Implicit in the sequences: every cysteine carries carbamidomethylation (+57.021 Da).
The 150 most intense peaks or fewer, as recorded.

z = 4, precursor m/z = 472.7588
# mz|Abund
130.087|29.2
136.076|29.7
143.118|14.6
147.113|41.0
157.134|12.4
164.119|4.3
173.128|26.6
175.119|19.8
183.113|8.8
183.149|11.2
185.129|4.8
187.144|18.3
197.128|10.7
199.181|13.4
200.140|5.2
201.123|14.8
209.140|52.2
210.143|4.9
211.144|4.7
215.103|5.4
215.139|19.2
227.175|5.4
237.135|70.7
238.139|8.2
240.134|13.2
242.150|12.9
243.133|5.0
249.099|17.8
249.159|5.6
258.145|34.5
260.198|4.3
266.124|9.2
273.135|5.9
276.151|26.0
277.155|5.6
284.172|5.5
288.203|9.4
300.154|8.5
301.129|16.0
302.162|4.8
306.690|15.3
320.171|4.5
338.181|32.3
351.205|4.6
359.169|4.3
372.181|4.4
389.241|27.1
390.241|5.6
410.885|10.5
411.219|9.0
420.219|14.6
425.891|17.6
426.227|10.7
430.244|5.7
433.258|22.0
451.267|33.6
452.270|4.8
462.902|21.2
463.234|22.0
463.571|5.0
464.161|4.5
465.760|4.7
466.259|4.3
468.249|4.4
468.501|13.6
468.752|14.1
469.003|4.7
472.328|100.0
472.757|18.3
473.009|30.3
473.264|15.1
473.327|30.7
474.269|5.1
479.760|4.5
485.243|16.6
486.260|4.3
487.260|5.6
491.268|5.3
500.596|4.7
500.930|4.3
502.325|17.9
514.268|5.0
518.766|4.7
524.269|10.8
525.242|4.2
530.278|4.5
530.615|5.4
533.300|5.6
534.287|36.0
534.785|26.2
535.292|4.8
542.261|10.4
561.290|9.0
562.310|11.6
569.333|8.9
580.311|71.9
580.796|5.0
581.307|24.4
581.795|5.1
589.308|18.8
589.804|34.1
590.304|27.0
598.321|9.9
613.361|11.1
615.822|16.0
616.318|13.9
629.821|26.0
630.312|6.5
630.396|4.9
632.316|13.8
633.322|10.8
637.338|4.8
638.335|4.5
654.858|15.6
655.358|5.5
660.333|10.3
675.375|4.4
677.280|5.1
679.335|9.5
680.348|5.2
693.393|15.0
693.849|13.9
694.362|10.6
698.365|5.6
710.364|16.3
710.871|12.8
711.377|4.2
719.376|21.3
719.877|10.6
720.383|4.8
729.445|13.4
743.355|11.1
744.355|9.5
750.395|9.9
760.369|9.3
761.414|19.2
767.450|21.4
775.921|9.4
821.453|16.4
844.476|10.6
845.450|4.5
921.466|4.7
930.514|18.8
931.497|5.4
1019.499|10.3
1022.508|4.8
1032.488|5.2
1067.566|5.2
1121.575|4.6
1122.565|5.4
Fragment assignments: 130.087 (y1-17), 136.076 (Imm-Y), 147.113 (y1), 173.128 (internal VT-28), 183.113 (internal VT-18), 187.144 (internal TL-28), 197.128 (internal TL-18), 199.181 (internal LL-28), 201.123 (internal VT), 209.140 (a2), 210.143 (a2 13C), 215.139 (internal TL), 227.175 (internal LL), 237.135 (b2), 238.139 (b2 13C), 242.150 (internal LQ), 243.133 (internal LE), 258.145 (y2-18), 266.124 (internal QH), 273.135 (internal HY-28), 301.129 (internal HY), 306.690 (y5-18(2+)), 320.171 (b8(3+)), 338.181 (b3), 389.241 (y3), 390.241 (y3 13C), 420.219 (b10(3+)), 433.258 (b4-18), 451.267 (b4), 452.270 (b4 13C), 462.902 (b11(3+)), 463.234 (b11(3+) 13C), 463.571 (b11(3+) 13C2), 465.760 (y7(2+)), 466.259 (y7(2+) 13C), 468.249 (p-18(4+)), 468.501 (p-17(4+)), 468.752 (p-17(4+) 13C), 469.003 (p-17(4+) 13C2), 472.757 (p(4+)), 473.009 (p(4+) 13C), 473.264 (p(4+) 13C2), 479.760 (b8(2+)), 500.596 (b12(3+)), 500.930 (b12(3+) 13C), 502.325 (y4), 534.287 (y8(2+)), 534.785 (y8(2+) 13C), 535.292 (y8(2+) 13C2), 561.290 (b9(2+)), 580.311 (b5), 581.307 (b14(3+)), 589.308 (y9-18(2+)), 589.804 (y9-17(2+)), 590.304 (y9-17(2+) 13C), 598.321 (y9(2+)), 613.361 (y5-17), 629.821 (b10(2+)), 654.858 (y10(2+)), 655.358 (y10(2+) 13C), 675.375 (b6-18), 693.393 (b6), 693.849 (b11(2+)), 710.364 (y11-18(2+)), 710.871 (y11-18(2+) 13C), 711.377 (y11-18(2+) 13C2), 719.376 (y11(2+)), 719.877 (y11(2+) 13C), 720.383 (y11(2+) 13C2), 750.395 (b12(2+)), 767.450 (y6), 775.921 (y12(2+)), 821.453 (b7), 930.514 (y7), 1067.566 (y8), 1121.575 (b9)
Proposed peptides:
1) HVTLELQHYHQLLEK - 99%
Formula: C86H134N24O24; Calculated mass: 1887.0003 Da; Protein match: Methionine--tRNA ligase, cytoplasmic (MARS1, P56192); Location: 684-698; Residues the ladder does not order: H1-V2, L13-E14

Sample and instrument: This sample is of Homo sapiens origin. Conditions of this sample: run type: fraction series; strain: Hep3B; material: cells; health: hepatocellular carcinoma; method: Q Exactive, data-dependent LC-MS/MS; fraction: fraction 9. Tandem mass spectra were obtained by HCD.